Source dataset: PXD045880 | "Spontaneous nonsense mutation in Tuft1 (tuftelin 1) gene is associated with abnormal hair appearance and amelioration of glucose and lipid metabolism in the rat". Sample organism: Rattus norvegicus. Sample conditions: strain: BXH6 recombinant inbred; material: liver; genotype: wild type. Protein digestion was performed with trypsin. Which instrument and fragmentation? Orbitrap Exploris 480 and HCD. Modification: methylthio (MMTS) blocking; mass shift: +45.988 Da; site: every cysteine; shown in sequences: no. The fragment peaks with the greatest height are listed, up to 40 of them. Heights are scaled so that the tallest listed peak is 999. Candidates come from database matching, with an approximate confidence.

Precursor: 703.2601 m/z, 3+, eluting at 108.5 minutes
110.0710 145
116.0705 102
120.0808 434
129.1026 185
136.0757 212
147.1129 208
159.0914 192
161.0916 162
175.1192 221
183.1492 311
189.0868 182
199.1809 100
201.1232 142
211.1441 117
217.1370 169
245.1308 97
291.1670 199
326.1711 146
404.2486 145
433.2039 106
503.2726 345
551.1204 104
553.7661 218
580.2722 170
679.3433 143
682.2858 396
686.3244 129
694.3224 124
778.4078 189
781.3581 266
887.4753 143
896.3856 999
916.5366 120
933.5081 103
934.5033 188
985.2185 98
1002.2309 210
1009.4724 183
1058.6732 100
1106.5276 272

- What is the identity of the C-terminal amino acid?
  Lysine, symbol K.

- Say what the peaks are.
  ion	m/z
y1-H2O+	129.10
y1+	147.11
a2+	161.09
int PI-CO	183.15
b2+	189.09
int PI	211.14
y3+	291.17
int DPI	326.17
y4+	404.25
y10++	553.77
y6+	682.29
y7+	781.36
y8+	896.39
b9-NH3+	985.22
b9+	1002.23
y9+	1009.47
y10+	1106.53

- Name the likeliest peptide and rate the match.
  STNCCGDNDPIDVCEIGSK, 99%